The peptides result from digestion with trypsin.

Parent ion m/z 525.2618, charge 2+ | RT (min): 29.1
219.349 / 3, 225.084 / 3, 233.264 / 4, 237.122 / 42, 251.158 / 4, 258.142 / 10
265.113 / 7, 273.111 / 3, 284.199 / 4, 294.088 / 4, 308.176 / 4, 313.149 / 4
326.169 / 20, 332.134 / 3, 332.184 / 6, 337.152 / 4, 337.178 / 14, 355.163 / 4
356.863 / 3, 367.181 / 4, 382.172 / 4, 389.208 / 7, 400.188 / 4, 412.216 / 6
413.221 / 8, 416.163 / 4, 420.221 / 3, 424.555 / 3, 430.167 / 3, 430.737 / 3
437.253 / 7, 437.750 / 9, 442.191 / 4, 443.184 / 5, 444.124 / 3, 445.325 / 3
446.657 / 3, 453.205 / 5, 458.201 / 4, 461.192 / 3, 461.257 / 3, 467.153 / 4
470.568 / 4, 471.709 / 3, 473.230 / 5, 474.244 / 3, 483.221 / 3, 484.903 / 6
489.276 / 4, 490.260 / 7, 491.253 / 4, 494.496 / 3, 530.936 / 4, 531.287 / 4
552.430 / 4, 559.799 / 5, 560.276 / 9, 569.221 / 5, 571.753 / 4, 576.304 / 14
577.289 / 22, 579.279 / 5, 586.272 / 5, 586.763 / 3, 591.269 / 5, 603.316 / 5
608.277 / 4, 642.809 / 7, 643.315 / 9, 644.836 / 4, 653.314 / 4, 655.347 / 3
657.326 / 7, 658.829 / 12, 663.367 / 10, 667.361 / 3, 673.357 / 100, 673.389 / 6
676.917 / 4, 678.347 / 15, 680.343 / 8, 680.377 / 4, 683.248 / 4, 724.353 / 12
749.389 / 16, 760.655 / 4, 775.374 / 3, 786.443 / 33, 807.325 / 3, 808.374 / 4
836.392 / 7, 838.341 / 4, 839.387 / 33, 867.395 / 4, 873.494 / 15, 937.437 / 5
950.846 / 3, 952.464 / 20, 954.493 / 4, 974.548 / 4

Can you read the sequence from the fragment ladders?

Charge 2+ and m/z 525.2618 put the neutral mass of the precursor at 1048.509 Da.

With water plus a proton (19.018) as the starting point, the y ladder from the C-terminus reads:
y ion 389.208: +370.190 = residues left unassigned
y ion 490.260: +101.052 = T
y ion 577.289: +87.029 = S
y ion 724.353: +147.064 = F
y ion 839.387: +115.034 = D
y ion 952.464: +113.077 = L/I
Remaining mass between the last y ion and MH+: 97.05 = P

Starting from a proton (1.007), the b series reads from the N-terminus:
b ion 326.169: +325.162 = residues left unassigned
b ion 560.276: +234.107 = a gap that may be A + Y, or F + S, or H + P (this step gives no order)
b ion 775.374: +215.098 = a gap that may be N + T, or Q + S (this step gives no order)
End of the b ladder to MH+ - H2O: 256.13 = a mass that would fit Q + Q

From b 775.374, y 389.208 and the neutral mass: 114.06 = N

Combined: PLDFSTN{256.13}. These steps give only the mass of each gap. L is written for L/I.

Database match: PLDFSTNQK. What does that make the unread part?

QK weighs 256.154, for the gap of 256.13.
Peptide mass: 1048.519 Da (calculated).

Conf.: 99%
Explained peaks: [(237.122, "y4-NH3++"), (839.387, "y7"), (577.289, "y5"), (326.169, "b3"), (952.464, "y8"), (724.353, "y6"), (258.142, "y2-NH3"), (560.276, "b5"), (643.315, "b6-H2O"), (490.260, "y4"), (389.208, "y3"), (473.230, "y4-NH3"), (775.374, "b7")]